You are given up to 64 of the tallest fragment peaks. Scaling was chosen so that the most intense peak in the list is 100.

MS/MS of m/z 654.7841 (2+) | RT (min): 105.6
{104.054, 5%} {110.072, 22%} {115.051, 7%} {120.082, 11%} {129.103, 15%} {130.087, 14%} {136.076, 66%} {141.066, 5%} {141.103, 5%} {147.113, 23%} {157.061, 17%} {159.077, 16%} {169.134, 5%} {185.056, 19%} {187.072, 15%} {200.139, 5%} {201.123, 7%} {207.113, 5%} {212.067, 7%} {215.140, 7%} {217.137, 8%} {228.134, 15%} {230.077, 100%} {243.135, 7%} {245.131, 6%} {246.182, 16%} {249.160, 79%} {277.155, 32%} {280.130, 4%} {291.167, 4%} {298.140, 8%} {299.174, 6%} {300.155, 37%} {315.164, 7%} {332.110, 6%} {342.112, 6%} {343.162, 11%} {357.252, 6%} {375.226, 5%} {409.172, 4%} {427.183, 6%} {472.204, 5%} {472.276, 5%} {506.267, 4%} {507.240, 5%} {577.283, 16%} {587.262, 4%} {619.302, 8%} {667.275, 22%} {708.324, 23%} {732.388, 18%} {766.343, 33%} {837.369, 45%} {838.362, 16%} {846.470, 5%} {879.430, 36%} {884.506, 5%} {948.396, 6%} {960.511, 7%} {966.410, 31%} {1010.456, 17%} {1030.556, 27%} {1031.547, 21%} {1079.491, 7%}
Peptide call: DNLEEMSDEVK
ID confidence: secure, 99%
Mods: none | Theoretical neutral mass: 1307.5551 Da | Error: -1.1 ppm | Cleavages seen: 8 of 10 | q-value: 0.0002 | Precursor neutral mass: 1307.554 Da | Order not shown by the fragments: D1-N2, S7-D8
Ions assigned: 104.054 (immonium M); 129.103 (y1-H2O); 130.087 (y1-NH3); 147.113 (y1); 212.067 (b2-H2O); 230.077 (b2); 246.182 (y2); 315.164 (a3); 332.110 (internal-SDE); 343.162 (b3); 375.226 (y3); 472.204 (b4); 577.283 (y5); 708.324 (y6); 837.369 (y7); 948.396 (y8-H2O); 966.410 (y8); 1079.491 (y9)
Likely interfering peptide: GELMLVC(cam)DTSGK, charge 2, m/z 655.31; its peaks: 187.072 (b2); 291.167 (y3); 300.155 (b3); 507.240 (y5); 667.275 (y6); 766.343 (y7); 879.430 (y8)

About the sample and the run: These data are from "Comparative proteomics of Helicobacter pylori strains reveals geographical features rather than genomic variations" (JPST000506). Recorded for this sample: organism: Helicobacter pylori. Digest: trypsin.